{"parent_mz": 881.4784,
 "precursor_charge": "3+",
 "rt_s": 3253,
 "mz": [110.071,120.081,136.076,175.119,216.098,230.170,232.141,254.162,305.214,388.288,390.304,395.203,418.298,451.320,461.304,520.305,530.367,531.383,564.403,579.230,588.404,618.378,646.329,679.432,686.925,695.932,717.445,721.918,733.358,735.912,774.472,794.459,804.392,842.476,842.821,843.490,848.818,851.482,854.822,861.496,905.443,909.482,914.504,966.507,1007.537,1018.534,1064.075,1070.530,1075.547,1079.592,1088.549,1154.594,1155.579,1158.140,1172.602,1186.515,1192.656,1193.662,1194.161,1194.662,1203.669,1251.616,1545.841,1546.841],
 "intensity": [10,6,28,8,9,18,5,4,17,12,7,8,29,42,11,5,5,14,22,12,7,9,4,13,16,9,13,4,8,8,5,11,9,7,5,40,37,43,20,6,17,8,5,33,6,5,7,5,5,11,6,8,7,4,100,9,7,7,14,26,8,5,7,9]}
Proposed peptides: {"[+304.2071]-LLGEGS[+79.9663]PK[+304.2071]PGITASSNVNGR": "99%"}
Modifications: a TMTpro tag on the N-terminus, phosphorylation on S6 and a TMTpro tag on K8 | Molecular formula: C98[13C]14H191N28[15N]4O38P | Calculated monoisotopic mass: 2641.4086 Da | Error: +1.8 ppm | Backbone bonds with an ion: 15 of 19 | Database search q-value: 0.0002 | From protein: E3 ubiquitin-protein ligase CBL-B (CBLB, Q13191) | Neutral mass: 2641.413 Da
Fragment matches: [(175.119, "y(1)"), (232.141, "y(2)"), (305.214, "cleaved tag"), (390.304, "a(1)"), (418.298, "b(1)"), (531.383, "b(2)"), (588.404, "b(3)"), (646.329, "y(6)"), (686.925, "b(8)-H3PO4^2"), (717.445, "b(4)"), (733.358, "y(7)"), (735.912, "b(8)^2"), (774.472, "b(5)"), (804.392, "y(8)"), (842.476, "y(14)-H2O^2"), (843.490, "b(6)-H3PO4"), (848.818, "precursor-H3PO4^3"), (851.482, "y(14)^2"), (905.443, "y(9)"), (914.504, "y(16)-H3PO4^2"), (1007.537, "y(18)-H3PO4^2"), (1018.534, "y(10)"), (1064.075, "y(19)-H3PO4^2"), (1075.547, "y(11)"), (1154.594, "y(12)-H2O"), (1155.579, "y(12)-NH3"), (1172.602, "y(12)")]

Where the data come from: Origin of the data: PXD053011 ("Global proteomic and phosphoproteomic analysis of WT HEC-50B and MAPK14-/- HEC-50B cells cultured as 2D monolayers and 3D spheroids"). Organism: Homo sapiens. Proteins were cut into peptides with trypsin. MS2 spectra: HCD, acquired on Orbitrap Exploris 480.